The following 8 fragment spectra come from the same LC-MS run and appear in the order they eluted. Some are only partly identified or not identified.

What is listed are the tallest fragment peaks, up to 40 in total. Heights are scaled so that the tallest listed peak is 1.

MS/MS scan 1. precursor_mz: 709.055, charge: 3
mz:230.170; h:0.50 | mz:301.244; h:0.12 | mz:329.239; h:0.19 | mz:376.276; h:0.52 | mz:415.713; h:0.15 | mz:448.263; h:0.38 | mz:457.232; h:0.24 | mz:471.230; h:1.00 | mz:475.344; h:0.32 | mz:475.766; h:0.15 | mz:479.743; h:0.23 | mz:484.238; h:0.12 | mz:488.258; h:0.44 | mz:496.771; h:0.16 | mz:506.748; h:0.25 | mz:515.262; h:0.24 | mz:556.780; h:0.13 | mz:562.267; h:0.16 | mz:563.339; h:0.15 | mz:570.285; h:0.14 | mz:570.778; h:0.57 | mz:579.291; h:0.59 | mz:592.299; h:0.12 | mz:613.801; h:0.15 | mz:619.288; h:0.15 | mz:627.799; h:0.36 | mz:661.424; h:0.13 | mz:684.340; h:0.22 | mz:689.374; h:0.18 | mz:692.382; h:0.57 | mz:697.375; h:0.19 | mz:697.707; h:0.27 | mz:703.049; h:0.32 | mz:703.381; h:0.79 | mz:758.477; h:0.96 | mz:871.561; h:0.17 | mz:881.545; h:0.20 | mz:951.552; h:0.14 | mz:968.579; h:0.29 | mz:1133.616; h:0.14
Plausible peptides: {"(+229.16)-VYAEPQAQNIPWVK(+229.16) with an aluminium ion in place of three protons (+23.958 Da); the site is not settled": 0.90}
From protein: Glyceraldehyde-3-phosphate dehydrogenase (gap, A0A0E3CRJ7)
Fragment assignments:
mz:230.170; h:0.50; id:tag ion | mz:301.244; h:0.12; id:a1 | mz:329.239; h:0.19; id:b1 | mz:376.276; h:0.52; id:y1 | mz:415.713; h:0.15; id:unassigned | mz:448.263; h:0.38; id:unassigned | mz:457.232; h:0.24; id:unassigned | mz:471.230; h:1.00; id:unassigned | mz:475.344; h:0.32; id:y2 | mz:475.766; h:0.15; id:unassigned | mz:479.743; h:0.23; id:unassigned | mz:484.238; h:0.12; id:unassigned | mz:488.258; h:0.44; id:unassigned | mz:496.771; h:0.16; id:unassigned | mz:506.748; h:0.25; id:unassigned | mz:515.262; h:0.24; id:unassigned | mz:556.780; h:0.13; id:unassigned | mz:562.267; h:0.16; id:unassigned | mz:563.339; h:0.15; id:b3 | mz:570.285; h:0.14; id:unassigned | mz:570.778; h:0.57; id:unassigned | mz:579.291; h:0.59; id:unassigned | mz:592.299; h:0.12; id:unassigned | mz:613.801; h:0.15; id:unassigned | mz:619.288; h:0.15; id:unassigned | mz:627.799; h:0.36; id:unassigned | mz:661.424; h:0.13; id:y3 | mz:684.340; h:0.22; id:unassigned | mz:689.374; h:0.18; id:unassigned | mz:692.382; h:0.57; id:unassigned | mz:697.375; h:0.19; id:unassigned | mz:697.707; h:0.27; id:unassigned | mz:703.049; h:0.32; id:precursor-H2O+++ | mz:703.381; h:0.79; id:precursor-NH3+++ | mz:758.477; h:0.96; id:y4 | mz:871.561; h:0.17; id:y5 | mz:881.545; h:0.20; id:unassigned | mz:951.552; h:0.14; id:unassigned | mz:968.579; h:0.29; id:y6-NH3 | mz:1133.616; h:0.14; id:unassigned

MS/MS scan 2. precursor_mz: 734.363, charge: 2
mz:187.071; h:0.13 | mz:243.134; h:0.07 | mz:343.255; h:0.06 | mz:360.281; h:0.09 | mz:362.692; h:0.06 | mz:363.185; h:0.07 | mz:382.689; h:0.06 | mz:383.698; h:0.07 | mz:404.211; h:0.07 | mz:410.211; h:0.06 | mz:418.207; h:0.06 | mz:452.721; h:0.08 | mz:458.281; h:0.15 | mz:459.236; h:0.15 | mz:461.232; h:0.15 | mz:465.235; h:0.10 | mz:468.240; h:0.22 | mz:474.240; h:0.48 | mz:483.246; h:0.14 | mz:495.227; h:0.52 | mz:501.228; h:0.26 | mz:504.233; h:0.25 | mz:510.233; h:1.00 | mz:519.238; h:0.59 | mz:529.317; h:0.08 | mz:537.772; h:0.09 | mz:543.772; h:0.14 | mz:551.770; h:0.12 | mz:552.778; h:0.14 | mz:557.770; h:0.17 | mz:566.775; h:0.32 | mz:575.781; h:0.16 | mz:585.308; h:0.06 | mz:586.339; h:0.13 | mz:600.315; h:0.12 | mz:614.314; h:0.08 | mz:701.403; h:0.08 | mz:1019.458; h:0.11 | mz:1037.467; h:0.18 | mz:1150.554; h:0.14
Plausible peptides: {"(+229.16)-LDAGPSAGDLIEG plus an aluminium ion in place of three protons (+23.958 Da), site not determined": 0.40}
Fragment assignments:
mz:187.071; h:0.13; id:y2-H2O | mz:243.134; h:0.07; id:unassigned | mz:343.255; h:0.06; id:b1 | mz:360.281; h:0.09; id:unassigned | mz:362.692; h:0.06; id:unassigned | mz:363.185; h:0.07; id:unassigned | mz:382.689; h:0.06; id:unassigned | mz:383.698; h:0.07; id:unassigned | mz:404.211; h:0.07; id:unassigned | mz:410.211; h:0.06; id:unassigned | mz:418.207; h:0.06; id:unassigned | mz:452.721; h:0.08; id:unassigned | mz:458.281; h:0.15; id:b2 | mz:459.236; h:0.15; id:unassigned | mz:461.232; h:0.15; id:unassigned | mz:465.235; h:0.10; id:unassigned | mz:468.240; h:0.22; id:unassigned | mz:474.240; h:0.48; id:unassigned | mz:483.246; h:0.14; id:unassigned | mz:495.227; h:0.52; id:unassigned | mz:501.228; h:0.26; id:unassigned | mz:504.233; h:0.25; id:unassigned | mz:510.233; h:1.00; id:unassigned | mz:519.238; h:0.59; id:unassigned | mz:529.317; h:0.08; id:b3 | mz:537.772; h:0.09; id:unassigned | mz:543.772; h:0.14; id:unassigned | mz:551.770; h:0.12; id:unassigned | mz:552.778; h:0.14; id:unassigned | mz:557.770; h:0.17; id:unassigned | mz:566.775; h:0.32; id:unassigned | mz:575.781; h:0.16; id:unassigned | mz:585.308; h:0.06; id:unassigned | mz:586.339; h:0.13; id:b4 | mz:600.315; h:0.12; id:unassigned | mz:614.314; h:0.08; id:unassigned | mz:701.403; h:0.08; id:unassigned | mz:1019.458; h:0.11; id:b9-H2O | mz:1037.467; h:0.18; id:b9 | mz:1150.554; h:0.14; id:b10

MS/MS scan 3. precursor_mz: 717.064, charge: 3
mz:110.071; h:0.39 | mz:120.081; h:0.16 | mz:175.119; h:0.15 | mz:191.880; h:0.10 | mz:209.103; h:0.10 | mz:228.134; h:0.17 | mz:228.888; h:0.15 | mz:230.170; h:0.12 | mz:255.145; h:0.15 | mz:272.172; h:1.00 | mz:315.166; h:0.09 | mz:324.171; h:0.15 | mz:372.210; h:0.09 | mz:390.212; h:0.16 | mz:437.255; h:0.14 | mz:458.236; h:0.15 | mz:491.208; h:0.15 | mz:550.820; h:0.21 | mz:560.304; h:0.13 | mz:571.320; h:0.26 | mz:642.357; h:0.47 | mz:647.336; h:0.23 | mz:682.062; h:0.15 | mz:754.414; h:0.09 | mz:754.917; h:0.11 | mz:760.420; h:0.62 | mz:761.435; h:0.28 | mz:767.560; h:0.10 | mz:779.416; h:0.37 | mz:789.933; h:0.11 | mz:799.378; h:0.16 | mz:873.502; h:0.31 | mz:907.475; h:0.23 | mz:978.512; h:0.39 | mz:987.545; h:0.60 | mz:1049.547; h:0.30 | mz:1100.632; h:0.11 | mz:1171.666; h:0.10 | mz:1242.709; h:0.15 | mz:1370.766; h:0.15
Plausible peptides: {"(+229.16)-QW(+15.99)SLLNLAAQHALGEPR": 0.75}
Fragment assignments:
mz:110.071; h:0.39; id:H immonium | mz:120.081; h:0.16; id:unassigned | mz:175.119; h:0.15; id:y1 | mz:191.880; h:0.10; id:unassigned | mz:209.103; h:0.10; id:HA internal | mz:228.134; h:0.17; id:LN internal | mz:228.888; h:0.15; id:unassigned | mz:230.170; h:0.12; id:tag ion | mz:255.145; h:0.15; id:y2-NH3 | mz:272.172; h:1.00; id:y2 | mz:315.166; h:0.09; id:unassigned | mz:324.171; h:0.15; id:unassigned | mz:372.210; h:0.09; id:unassigned | mz:390.212; h:0.16; id:y7++ | mz:437.255; h:0.14; id:unassigned | mz:458.236; h:0.15; id:y4 | mz:491.208; h:0.15; id:unassigned | mz:550.820; h:0.21; id:unassigned | mz:560.304; h:0.13; id:b2 | mz:571.320; h:0.26; id:y5 | mz:642.357; h:0.47; id:y6 | mz:647.336; h:0.23; id:b3 | mz:682.062; h:0.15; id:unassigned | mz:754.414; h:0.09; id:b11++ | mz:754.917; h:0.11; id:b11++ isotope | mz:760.420; h:0.62; id:b4 | mz:761.435; h:0.28; id:unassigned | mz:767.560; h:0.10; id:unassigned | mz:779.416; h:0.37; id:y7 | mz:789.933; h:0.11; id:b12++ | mz:799.378; h:0.16; id:unassigned | mz:873.502; h:0.31; id:b5 | mz:907.475; h:0.23; id:y8 | mz:978.512; h:0.39; id:y9 | mz:987.545; h:0.60; id:b6 | mz:1049.547; h:0.30; id:y10 | mz:1100.632; h:0.11; id:b7 | mz:1171.666; h:0.10; id:b8 | mz:1242.709; h:0.15; id:b9 | mz:1370.766; h:0.15; id:b10

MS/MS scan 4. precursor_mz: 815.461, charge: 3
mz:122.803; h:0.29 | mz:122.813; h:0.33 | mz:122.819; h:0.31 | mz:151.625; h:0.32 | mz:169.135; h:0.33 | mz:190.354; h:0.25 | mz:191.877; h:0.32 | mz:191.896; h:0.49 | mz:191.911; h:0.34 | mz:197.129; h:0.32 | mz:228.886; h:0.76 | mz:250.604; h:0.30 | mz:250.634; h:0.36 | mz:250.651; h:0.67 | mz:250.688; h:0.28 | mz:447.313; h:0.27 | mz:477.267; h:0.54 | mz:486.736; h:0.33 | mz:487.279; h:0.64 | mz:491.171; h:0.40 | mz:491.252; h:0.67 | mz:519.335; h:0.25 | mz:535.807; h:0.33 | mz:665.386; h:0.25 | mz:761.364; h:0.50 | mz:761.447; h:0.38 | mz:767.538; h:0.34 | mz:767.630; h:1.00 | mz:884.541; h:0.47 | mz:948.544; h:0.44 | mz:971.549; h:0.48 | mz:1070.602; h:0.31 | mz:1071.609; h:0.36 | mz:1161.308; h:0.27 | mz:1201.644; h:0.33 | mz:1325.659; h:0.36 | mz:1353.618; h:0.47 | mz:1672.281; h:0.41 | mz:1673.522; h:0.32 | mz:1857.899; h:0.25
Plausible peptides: {"(+229.16)-LQQN(+0.98)GTVVMPVVPSVAM(+15.99)AK(+229.16)": 0.70}
Fragment assignments:
mz:122.803; h:0.29; id:unassigned | mz:122.813; h:0.33; id:unassigned | mz:122.819; h:0.31; id:unassigned | mz:151.625; h:0.32; id:unassigned | mz:169.135; h:0.33; id:unassigned | mz:190.354; h:0.25; id:unassigned | mz:191.877; h:0.32; id:unassigned | mz:191.896; h:0.49; id:unassigned | mz:191.911; h:0.34; id:unassigned | mz:197.129; h:0.32; id:unassigned | mz:228.886; h:0.76; id:unassigned | mz:250.604; h:0.30; id:unassigned | mz:250.634; h:0.36; id:unassigned | mz:250.651; h:0.67; id:unassigned | mz:250.688; h:0.28; id:unassigned | mz:447.313; h:0.27; id:y2 | mz:477.267; h:0.54; id:unassigned | mz:486.736; h:0.33; id:unassigned | mz:487.279; h:0.64; id:unassigned | mz:491.171; h:0.40; id:unassigned | mz:491.252; h:0.67; id:unassigned | mz:519.335; h:0.25; id:unassigned | mz:535.807; h:0.33; id:unassigned | mz:665.386; h:0.25; id:y4 | mz:761.364; h:0.50; id:unassigned | mz:761.447; h:0.38; id:unassigned | mz:767.538; h:0.34; id:unassigned | mz:767.630; h:1.00; id:unassigned | mz:884.541; h:0.47; id:y7-CH4SO | mz:948.544; h:0.44; id:y7 | mz:971.549; h:0.48; id:b7 | mz:1070.602; h:0.31; id:b8 | mz:1071.609; h:0.36; id:b8 isotope | mz:1161.308; h:0.27; id:unassigned | mz:1201.644; h:0.33; id:b9 | mz:1325.659; h:0.36; id:unassigned | mz:1353.618; h:0.47; id:unassigned | mz:1672.281; h:0.41; id:unassigned | mz:1673.522; h:0.32; id:unassigned | mz:1857.899; h:0.25; id:unassigned

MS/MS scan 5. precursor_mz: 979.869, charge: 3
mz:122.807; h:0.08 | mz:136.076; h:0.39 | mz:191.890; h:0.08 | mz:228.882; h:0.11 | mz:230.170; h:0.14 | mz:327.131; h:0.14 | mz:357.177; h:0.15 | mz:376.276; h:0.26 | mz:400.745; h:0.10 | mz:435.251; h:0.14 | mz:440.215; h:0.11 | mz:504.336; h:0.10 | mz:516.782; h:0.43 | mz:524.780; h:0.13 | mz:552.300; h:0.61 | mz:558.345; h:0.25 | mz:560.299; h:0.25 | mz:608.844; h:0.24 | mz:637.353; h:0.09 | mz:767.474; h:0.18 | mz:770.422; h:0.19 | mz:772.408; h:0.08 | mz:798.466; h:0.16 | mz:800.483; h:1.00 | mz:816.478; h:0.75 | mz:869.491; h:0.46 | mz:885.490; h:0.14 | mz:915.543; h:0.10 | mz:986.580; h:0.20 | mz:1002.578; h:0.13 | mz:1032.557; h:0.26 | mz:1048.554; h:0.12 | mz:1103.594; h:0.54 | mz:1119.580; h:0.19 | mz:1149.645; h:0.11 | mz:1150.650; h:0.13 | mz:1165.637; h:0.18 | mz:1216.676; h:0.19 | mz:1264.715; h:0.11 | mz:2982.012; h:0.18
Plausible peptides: {"(+229.16)-TNLPDVYAIGDATLVYSVP(+15.99)AQQK(+229.16)": 0.65}
Fragment assignments:
mz:122.807; h:0.08; id:unassigned | mz:136.076; h:0.39; id:Y immonium | mz:191.890; h:0.08; id:unassigned | mz:228.882; h:0.11; id:unassigned | mz:230.170; h:0.14; id:tag ion | mz:327.131; h:0.14; id:unassigned | mz:357.177; h:0.15; id:AIGD internal | mz:376.276; h:0.26; id:y1 | mz:400.745; h:0.10; id:unassigned | mz:435.251; h:0.14; id:unassigned | mz:440.215; h:0.11; id:NLPD internal | mz:504.336; h:0.10; id:y2 | mz:516.782; h:0.43; id:unassigned | mz:524.780; h:0.13; id:unassigned | mz:552.300; h:0.61; id:unassigned | mz:558.345; h:0.25; id:b3 | mz:560.299; h:0.25; id:unassigned | mz:608.844; h:0.24; id:unassigned | mz:637.353; h:0.09; id:unassigned | mz:767.474; h:0.18; id:unassigned | mz:770.422; h:0.19; id:b5 | mz:772.408; h:0.08; id:unassigned | mz:798.466; h:0.16; id:unassigned | mz:800.483; h:1.00; id:unassigned | mz:816.478; h:0.75; id:y5 | mz:869.491; h:0.46; id:b6 | mz:885.490; h:0.14; id:unassigned | mz:915.543; h:0.10; id:y6 | mz:986.580; h:0.20; id:unassigned | mz:1002.578; h:0.13; id:y7 | mz:1032.557; h:0.26; id:b7 | mz:1048.554; h:0.12; id:unassigned | mz:1103.594; h:0.54; id:b8 | mz:1119.580; h:0.19; id:unassigned | mz:1149.645; h:0.11; id:unassigned | mz:1150.650; h:0.13; id:unassigned | mz:1165.637; h:0.18; id:y8 | mz:1216.676; h:0.19; id:b9 | mz:1264.715; h:0.11; id:y9 | mz:2982.012; h:0.18; id:unassigned

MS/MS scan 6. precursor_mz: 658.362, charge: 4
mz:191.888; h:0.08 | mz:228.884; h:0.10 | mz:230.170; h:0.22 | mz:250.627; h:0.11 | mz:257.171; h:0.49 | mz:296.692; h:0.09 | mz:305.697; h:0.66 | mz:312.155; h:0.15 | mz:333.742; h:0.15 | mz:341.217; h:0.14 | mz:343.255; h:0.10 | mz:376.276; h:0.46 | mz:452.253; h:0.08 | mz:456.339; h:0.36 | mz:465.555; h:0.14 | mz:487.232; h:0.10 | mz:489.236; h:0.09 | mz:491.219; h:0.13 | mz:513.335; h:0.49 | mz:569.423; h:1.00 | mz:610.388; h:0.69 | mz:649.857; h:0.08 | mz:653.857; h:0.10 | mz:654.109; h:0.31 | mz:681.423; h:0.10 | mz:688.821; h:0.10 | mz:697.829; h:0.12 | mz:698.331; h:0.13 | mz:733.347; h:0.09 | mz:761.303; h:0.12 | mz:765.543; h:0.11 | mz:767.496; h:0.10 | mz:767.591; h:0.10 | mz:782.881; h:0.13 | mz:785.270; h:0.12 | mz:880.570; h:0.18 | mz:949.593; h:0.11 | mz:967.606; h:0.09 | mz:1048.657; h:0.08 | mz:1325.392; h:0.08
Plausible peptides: {"(+229.16)-LLLPVDSVVAPEFSNDAPHK(+229.16) and an aluminium ion in place of three protons (+23.958 Da), position not fixed by the fragments": 0.90}
From protein: Phosphoglycerate kinase (pgk, A0A0E3D3P6)
Fragment assignments:
mz:191.888; h:0.08; id:unassigned | mz:228.884; h:0.10; id:unassigned | mz:230.170; h:0.22; id:tag ion | mz:250.627; h:0.11; id:unassigned | mz:257.171; h:0.49; id:y2++ | mz:296.692; h:0.09; id:unassigned | mz:305.697; h:0.66; id:y3++ | mz:312.155; h:0.15; id:y6+++ | mz:333.742; h:0.15; id:unassigned | mz:341.217; h:0.14; id:y4++ | mz:343.255; h:0.10; id:b1 | mz:376.276; h:0.46; id:y1 | mz:452.253; h:0.08; id:unassigned | mz:456.339; h:0.36; id:b2 | mz:465.555; h:0.14; id:y10+++ | mz:487.232; h:0.10; id:unassigned | mz:489.236; h:0.09; id:y11+++ | mz:491.219; h:0.13; id:unassigned | mz:513.335; h:0.49; id:y2 | mz:569.423; h:1.00; id:b3 | mz:610.388; h:0.69; id:y3 | mz:649.857; h:0.08; id:unassigned | mz:653.857; h:0.10; id:precursor-H2O++++ | mz:654.109; h:0.31; id:precursor-NH3++++ | mz:681.423; h:0.10; id:y4 | mz:688.821; h:0.10; id:y10-H2O++ | mz:697.829; h:0.12; id:y10++ | mz:698.331; h:0.13; id:y10++ isotope | mz:733.347; h:0.09; id:y11++ | mz:761.303; h:0.12; id:unassigned | mz:765.543; h:0.11; id:b5 | mz:767.496; h:0.10; id:unassigned | mz:767.591; h:0.10; id:unassigned | mz:782.881; h:0.13; id:y12++ | mz:785.270; h:0.12; id:unassigned | mz:880.570; h:0.18; id:b6 | mz:949.593; h:0.11; id:b7-H2O | mz:967.606; h:0.09; id:b7 | mz:1048.657; h:0.08; id:b8-H2O | mz:1325.392; h:0.08; id:unassigned

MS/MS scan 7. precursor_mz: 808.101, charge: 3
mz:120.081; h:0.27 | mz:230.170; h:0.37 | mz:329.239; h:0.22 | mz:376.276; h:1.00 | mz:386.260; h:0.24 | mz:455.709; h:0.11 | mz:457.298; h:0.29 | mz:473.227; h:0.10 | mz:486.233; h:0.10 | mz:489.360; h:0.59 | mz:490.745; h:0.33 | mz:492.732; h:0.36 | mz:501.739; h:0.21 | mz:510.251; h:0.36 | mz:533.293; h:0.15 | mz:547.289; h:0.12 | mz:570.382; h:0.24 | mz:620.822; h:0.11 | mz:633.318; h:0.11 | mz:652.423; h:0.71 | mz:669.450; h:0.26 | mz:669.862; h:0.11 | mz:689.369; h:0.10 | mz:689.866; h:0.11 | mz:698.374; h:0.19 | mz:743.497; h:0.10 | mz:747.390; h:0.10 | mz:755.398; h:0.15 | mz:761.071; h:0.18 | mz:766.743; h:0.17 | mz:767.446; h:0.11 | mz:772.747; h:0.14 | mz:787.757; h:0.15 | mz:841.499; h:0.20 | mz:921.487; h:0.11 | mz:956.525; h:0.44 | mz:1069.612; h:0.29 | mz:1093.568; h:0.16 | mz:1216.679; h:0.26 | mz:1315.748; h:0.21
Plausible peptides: unknown

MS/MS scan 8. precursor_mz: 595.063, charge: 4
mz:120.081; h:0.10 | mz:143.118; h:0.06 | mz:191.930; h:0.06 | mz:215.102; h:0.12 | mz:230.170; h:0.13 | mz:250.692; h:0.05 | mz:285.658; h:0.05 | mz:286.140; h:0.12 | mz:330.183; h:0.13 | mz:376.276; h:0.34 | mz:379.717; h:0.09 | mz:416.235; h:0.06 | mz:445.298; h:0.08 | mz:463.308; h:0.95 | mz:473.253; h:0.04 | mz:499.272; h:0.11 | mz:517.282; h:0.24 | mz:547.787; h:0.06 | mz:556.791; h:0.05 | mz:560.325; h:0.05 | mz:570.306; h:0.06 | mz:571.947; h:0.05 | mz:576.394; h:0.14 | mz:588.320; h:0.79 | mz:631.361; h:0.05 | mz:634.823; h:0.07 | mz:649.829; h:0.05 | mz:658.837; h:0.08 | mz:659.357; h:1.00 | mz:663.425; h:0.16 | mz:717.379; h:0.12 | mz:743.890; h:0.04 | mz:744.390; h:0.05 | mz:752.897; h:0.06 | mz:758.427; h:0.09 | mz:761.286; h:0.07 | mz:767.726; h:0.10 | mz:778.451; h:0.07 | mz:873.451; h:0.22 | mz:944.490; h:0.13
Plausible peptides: {"(+229.16)-DATAAVDAVFGSIQDSLSK(+229.16) + an aluminium ion in place of three protons (+23.958 Da) (site open)": 0.90}
From protein: DNA-binding protein HU (BWR10_06645, A0A2A5L9L1)
Fragment assignments:
mz:120.081; h:0.10; id:F immonium | mz:143.118; h:0.06; id:unassigned | mz:191.930; h:0.06; id:unassigned | mz:215.102; h:0.12; id:VD internal | mz:230.170; h:0.13; id:tag ion | mz:250.692; h:0.05; id:unassigned | mz:285.658; h:0.05; id:unassigned | mz:286.140; h:0.12; id:AVD internal | mz:330.183; h:0.13; id:unassigned | mz:376.276; h:0.34; id:y1 | mz:379.717; h:0.09; id:unassigned | mz:416.235; h:0.06; id:b2 | mz:445.298; h:0.08; id:y2-H2O | mz:463.308; h:0.95; id:y2 | mz:473.253; h:0.04; id:unassigned | mz:499.272; h:0.11; id:b3-H2O | mz:517.282; h:0.24; id:b3 | mz:547.787; h:0.06; id:unassigned | mz:556.791; h:0.05; id:y8-H2O++ | mz:560.325; h:0.05; id:a4 | mz:570.306; h:0.06; id:b4-H2O | mz:571.947; h:0.05; id:unassigned | mz:576.394; h:0.14; id:y3 | mz:588.320; h:0.79; id:b4 | mz:631.361; h:0.05; id:a5 | mz:634.823; h:0.07; id:unassigned | mz:649.829; h:0.05; id:unassigned | mz:658.837; h:0.08; id:y10-H2O++ | mz:659.357; h:1.00; id:b5 | mz:663.425; h:0.16; id:y4 | mz:717.379; h:0.12; id:y11++ | mz:743.890; h:0.04; id:y12-H2O++ | mz:744.390; h:0.05; id:y12-H2O++ isotope | mz:752.897; h:0.06; id:y12++ | mz:758.427; h:0.09; id:b6 | mz:761.286; h:0.07; id:unassigned | mz:767.726; h:0.10; id:unassigned | mz:778.451; h:0.07; id:unassigned | mz:873.451; h:0.22; id:b7 | mz:944.490; h:0.13; id:b8

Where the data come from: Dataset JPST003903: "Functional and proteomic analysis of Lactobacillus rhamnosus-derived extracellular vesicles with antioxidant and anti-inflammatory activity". This one is from Lacticaseibacillus rhamnosus. The study compares the proteomes of naturally secreted extracellular vesicles (EVs) and artificially generated cell-derived vesicles (CDVs) from a water kefir isolate of Lactobacillus rhamnosus. The vesicle types were also compared in antioxidant and anti-inflammatory cell assays. Six samples were TMT 6-plex labelled and pooled into one LC-MS/MS run. Digestion of the proteins employed trypsin. Fragmented using HCD.